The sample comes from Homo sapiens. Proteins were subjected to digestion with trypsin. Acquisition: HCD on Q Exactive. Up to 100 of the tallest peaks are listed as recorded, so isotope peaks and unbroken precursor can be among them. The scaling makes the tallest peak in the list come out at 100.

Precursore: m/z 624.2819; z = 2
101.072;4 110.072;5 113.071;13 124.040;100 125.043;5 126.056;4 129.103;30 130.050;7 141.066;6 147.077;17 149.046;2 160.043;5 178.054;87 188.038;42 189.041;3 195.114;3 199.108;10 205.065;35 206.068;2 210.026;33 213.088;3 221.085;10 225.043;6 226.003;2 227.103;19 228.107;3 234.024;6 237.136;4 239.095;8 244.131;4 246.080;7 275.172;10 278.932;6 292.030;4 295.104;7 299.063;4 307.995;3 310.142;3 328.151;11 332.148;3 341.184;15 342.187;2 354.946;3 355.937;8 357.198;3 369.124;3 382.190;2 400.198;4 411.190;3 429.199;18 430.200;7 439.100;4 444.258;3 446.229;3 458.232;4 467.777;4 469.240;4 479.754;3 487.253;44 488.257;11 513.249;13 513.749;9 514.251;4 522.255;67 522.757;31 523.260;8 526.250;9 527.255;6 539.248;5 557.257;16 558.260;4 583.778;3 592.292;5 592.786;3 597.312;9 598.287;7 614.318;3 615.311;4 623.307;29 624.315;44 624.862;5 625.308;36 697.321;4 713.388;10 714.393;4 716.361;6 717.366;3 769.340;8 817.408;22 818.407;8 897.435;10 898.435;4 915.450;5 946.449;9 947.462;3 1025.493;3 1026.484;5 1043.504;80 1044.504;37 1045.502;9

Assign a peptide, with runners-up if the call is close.
1) GM[+15.9949]PETTQPDKQ - very strong

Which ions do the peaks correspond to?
[(101.072, "imm. Q"), (130.050, "y1-NH3"), (141.066, "b2-CH4SO"), (147.077, "y1"), (205.065, "b2"), (206.068, "b2 M+1"), (275.172, "y2"), (310.142, "internal PET-H2O"), (328.151, "internal PET"), (332.148, "internal ETT"), (341.184, "internal PDK"), (342.187, "internal PDK M+1"), (400.198, "y7-H2O^2+"), (429.199, "internal PETT"), (430.200, "internal PETT M+1"), (469.240, "y4-H2O"), (487.253, "y4"), (488.257, "y4 M+1"), (513.249, "y9-H2O^2+"), (513.749, "y9-H2O^2+ M+1"), (514.251, "y9-H2O^2+ M+2"), (522.255, "y9^2+"), (522.757, "y9^2+ M+1"), (523.260, "y9^2+ M+2"), (557.257, "internal PETTQ"), (558.260, "internal PETTQ M+1"), (598.287, "y5-NH3"), (615.311, "y5"), (697.321, "b7-CH4SO"), (716.361, "y6"), (717.366, "y6 M+1"), (817.408, "y7"), (818.407, "y7 M+1"), (946.449, "y8"), (1025.493, "y9-H2O"), (1026.484, "y9-NH3"), (1043.504, "y9"), (1044.504, "y9 M+1"), (1045.502, "y9 M+2")]

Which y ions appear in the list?
y1, y2, y4, y5, y6, y7, y8 and y9.

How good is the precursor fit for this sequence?
Expected m/z 624.2823; deviation -0.6 ppm.

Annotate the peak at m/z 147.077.
m/z 147.077, ion y1, the last residue (Q), charge 1+.

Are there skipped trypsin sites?
Uncut after K10; total 1.